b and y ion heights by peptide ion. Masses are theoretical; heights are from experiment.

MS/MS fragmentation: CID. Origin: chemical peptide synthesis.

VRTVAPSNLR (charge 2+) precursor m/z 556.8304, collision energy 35
• 175.119/17 y1
• 256.177/17 b2
• 288.203/6 y2
• 293.669/2 y5^2
• 312.695/2 b6^2
• 329.188/9 y6^2
• 356.211/3 b7^2
• 357.224/9 b3
• 402.246/2 y3
• 413.233/6 b8^2
• 429.246/7 y8^2
• 456.293/26 b4
• 469.775/4 b9^2
• 489.278/13 y4
• 507.296/13 y9^2
• 527.330/63 b5
• 586.331/71 y5
• 624.383/6 b6
• 657.368/52 y6
• 711.415/10 b7
• 756.436/36 y7
• 825.458/38 b8
• 857.484/100 y8
• 938.542/34 b9

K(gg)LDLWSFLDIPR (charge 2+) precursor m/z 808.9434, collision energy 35
• 272.172/41 y2
• 356.229/26 b2
• 385.256/50 y3
• 429.229/1 b6^2
• 471.256/27 b3
• 500.283/31 y4
• 584.340/42 b4
• 613.367/32 y5
• 631.332/3 y10^2
• 673.361/20 b10^2
• 687.874/2 y11^2
• 760.435/30 y6
• 770.420/70 b5
• 847.467/100 y7
• 857.452/17 b6
• 1004.520/18 b7
• 1033.547/85 y8
• 1117.604/18 b8
• 1146.631/28 y9
• 1232.631/36 b9
• 1261.658/59 y10
• 1345.715/52 b10
• 1374.742/6 y11
• 1442.768/1 b11

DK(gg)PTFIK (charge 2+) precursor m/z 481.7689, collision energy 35
• 147.113/2 y1
• 260.197/3 y2
• 358.172/36 b2
• 407.265/3 y3
• 408.716/1 b6^2
• 424.255/62 y6^2
• 455.225/1 b3
• 508.313/2 y4
• 556.273/1 b4
• 605.366/100 y5
• 703.341/3 b5
• 816.425/6 b6

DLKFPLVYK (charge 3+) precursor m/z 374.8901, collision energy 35
• 147.113/3 y1
• 205.126/6 y3^2
• 229.118/9 b2
• 301.171/25 b5^2
• 310.176/29 y2
• 357.713/40 b6^2
• 383.729/2 y6^2
• 407.247/8 b7^2
• 409.245/100 y3
• 447.776/49 y7^2
• 504.282/21 b4
• 522.329/12 y4
• 601.334/23 b5
• 619.381/2 y5
• 714.419/9 b6

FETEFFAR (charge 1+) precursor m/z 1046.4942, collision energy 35
• 378.166/5 b3
• 393.224/2 y3
• 507.209/5 b4
• 540.293/44 y4
• 654.277/4 b5
• 669.336/4 y5
• 770.383/100 y6
• 801.345/2 b6
• 872.383/2 b7
• 899.426/2 y7

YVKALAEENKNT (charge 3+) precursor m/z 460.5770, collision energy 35
• 234.108/1 y2
• 263.139/25 b2
• 288.181/2 b5^2
• 303.148/3 y5^2
• 323.700/21 b6^2
• 362.203/4 y3
• 367.669/7 y6^2
• 388.221/41 b7^2
• 391.234/5 b3
• 403.188/8 y7^2
• 452.742/18 b8^2
• 476.246/16 y4
• 509.764/4 b9^2
• 559.296/61 y10^2
• 573.811/14 b10^2
• 575.355/16 b5
• 605.289/20 y5
• 608.830/5 y11^2
• 630.833/100 b11^2
• 646.392/24 b6
• 734.332/6 y6
• 775.435/12 b7
• 805.369/1 y7
• 904.477/1 b8

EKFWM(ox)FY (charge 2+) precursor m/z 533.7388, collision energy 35
• 182.081/100 y1
• 258.145/12 b2
• 296.150/4 b4^2
• 329.150/90 y2
• 369.668/5 b5^2
• 405.213/16 b3
• 443.202/59 b6^2
• 469.217/7 y6^2
• 476.185/42 y3
• 591.293/9 b4
• 662.264/27 y4
• 738.328/26 b5
• 809.333/94 y5
• 885.396/60 b6

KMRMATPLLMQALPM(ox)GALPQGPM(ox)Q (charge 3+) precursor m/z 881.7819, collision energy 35
• 391.165/2 y3
• 448.186/4 y4
• 521.799/2 b9^2
• 587.319/3 b10^2
• 651.348/4 b11^2
• 673.297/41 y6
• 686.867/16 b12^2
• 719.369/1 b6
• 743.409/45 b13^2
• 786.381/7 y7
• 791.935/6 b14^2
• 816.422/1 b7
• 857.419/3 y8
• 865.453/4 b15^2
• 914.440/1 y9
• 929.506/18 b8
• 986.024/100 b18^2
• 1042.590/1 b9
• 1098.580/18 b20^2
• 1127.091/11 b21^2
• 1158.528/14 y11
• 1249.135/4 b23^2
• 1271.612/2 y12

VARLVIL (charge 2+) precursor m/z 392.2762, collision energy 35
• 132.102/26 y1
• 171.113/2 b2
• 245.186/33 y2
• 270.187/3 b5^2
• 327.214/36 b3
• 344.254/1 y3
• 440.298/5 b4
• 539.366/56 b5
• 613.440/5 y5
• 652.450/100 b6
• 684.477/1 y6

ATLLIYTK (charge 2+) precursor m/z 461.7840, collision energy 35
• 147.113/1 y1
• 173.092/23 b2
• 248.160/5 y2
• 286.176/7 b3
• 375.742/26 y6^2
• 399.260/27 b4
• 411.224/30 y3
• 426.265/3 y7^2
• 512.344/21 b5
• 524.308/47 y4
• 637.392/63 y5
• 675.408/5 b6
• 750.476/100 y6
• 776.455/4 b7
• 851.524/3 y7

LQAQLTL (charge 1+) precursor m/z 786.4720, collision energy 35
• 242.150/7 b2
• 313.187/19 b3
• 346.234/4 y3
• 441.246/21 b4
• 474.292/8 y4
• 545.329/23 y5
• 554.330/87 b5
• 655.377/100 b6
• 673.388/4 y6

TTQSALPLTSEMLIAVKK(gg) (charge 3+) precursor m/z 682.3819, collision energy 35
• 203.103/4 b2
• 261.156/9 y1
• 331.161/2 b3
• 389.251/17 y2
• 418.193/4 b4
• 458.786/1 y7^2
• 488.319/24 y3
• 489.230/12 b5
• 559.356/32 y4
• 566.823/5 y9^2
• 602.314/13 b6
• 617.347/5 y10^2
• 672.440/22 y5
• 673.889/13 y11^2
• 722.416/70 y12^2
• 778.958/30 y13^2
• 785.524/8 y6
• 812.451/1 b8
• 814.476/37 y14^2
• 857.992/45 y15^2
• 892.995/2 b17^2
• 913.499/28 b9
• 916.565/5 y7
• 922.021/100 y16^2
• 972.545/3 y17^2
• 1129.573/2 b11
• 1260.614/2 b12
• 1443.824/1 y12

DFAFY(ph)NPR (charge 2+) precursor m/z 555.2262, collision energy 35
• 175.119/4 y1
• 263.103/51 b2
• 272.172/6 y2
• 334.140/53 b3
• 386.215/12 y3
• 388.660/15 y5^2
• 424.179/83 y6^2
• 481.208/30 b4
• 497.713/5 y7^2
• 629.244/86 y4
• 724.238/7 b5
• 776.313/100 y5
• 838.281/5 b6
• 847.350/71 y6

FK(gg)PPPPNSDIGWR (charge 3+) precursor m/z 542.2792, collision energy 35
• 175.119/5 y1
• 244.137/7 b3^2
• 266.156/1 y4^2
• 292.663/18 b4^2
• 323.669/1 y5^2
• 341.190/84 b5^2
• 361.198/6 y2
• 367.185/5 y6^2
• 390.214/65 b2
• 418.220/49 y3
• 424.206/2 y7^2
• 446.737/27 b7^2
• 472.733/10 y8^2
• 487.266/5 b3
• 490.253/25 b8^2
• 521.259/16 y9^2
• 531.304/46 y4
• 547.767/7 b9^2
• 569.786/4 y10^2
• 584.319/15 b4
• 604.309/24 b10^2
• 618.312/100 y11^2
• 632.820/11 b11^2
• 646.331/21 y5
• 681.372/14 b5
• 725.859/2 b12^2
• 733.363/20 y6
• 739.381/5 y12^2
• 847.406/12 y7
• 892.468/2 b7
• 944.458/14 y8